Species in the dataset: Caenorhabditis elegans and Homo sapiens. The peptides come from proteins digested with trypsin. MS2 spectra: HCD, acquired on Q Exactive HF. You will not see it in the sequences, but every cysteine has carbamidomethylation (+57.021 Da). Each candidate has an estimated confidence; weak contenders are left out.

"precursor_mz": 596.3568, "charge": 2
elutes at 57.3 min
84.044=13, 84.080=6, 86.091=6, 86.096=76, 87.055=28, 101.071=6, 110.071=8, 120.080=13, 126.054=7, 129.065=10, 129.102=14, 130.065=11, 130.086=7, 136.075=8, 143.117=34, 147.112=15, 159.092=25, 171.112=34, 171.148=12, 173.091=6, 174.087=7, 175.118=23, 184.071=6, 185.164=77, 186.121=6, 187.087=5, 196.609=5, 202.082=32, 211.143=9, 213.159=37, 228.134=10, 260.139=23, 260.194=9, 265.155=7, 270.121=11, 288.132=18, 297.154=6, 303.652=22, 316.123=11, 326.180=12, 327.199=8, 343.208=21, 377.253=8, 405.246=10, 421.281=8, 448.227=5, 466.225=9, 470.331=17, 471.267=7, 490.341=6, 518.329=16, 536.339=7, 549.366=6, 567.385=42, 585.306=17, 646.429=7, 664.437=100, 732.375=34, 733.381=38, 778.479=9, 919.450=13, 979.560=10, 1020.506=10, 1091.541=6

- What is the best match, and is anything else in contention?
  VLNSNPPPIIK - 99%

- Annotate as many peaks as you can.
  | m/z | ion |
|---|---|
| 147.112 | y1 |
| 260.194 | y2 |
| 470.331 | y4 |
| 567.385 | y5 |
| 664.437 | y6 |
| 778.479 | y7 |
| 979.560 | y9 |
| 213.159 | b2 |
| 327.199 | b3 |
| 129.102 | y1-H2O |
| 130.086 | y1-NH3 |
| 185.164 | a2 |
| 316.123 | internal NSN |
| 405.246 | internal PPPI |
| 421.281 | internal PPII |
| 518.329 | internal PPPII |
| 84.080 | immonium K-NH3 |
| 86.096 | immonium L/I |
| 87.055 | immonium N |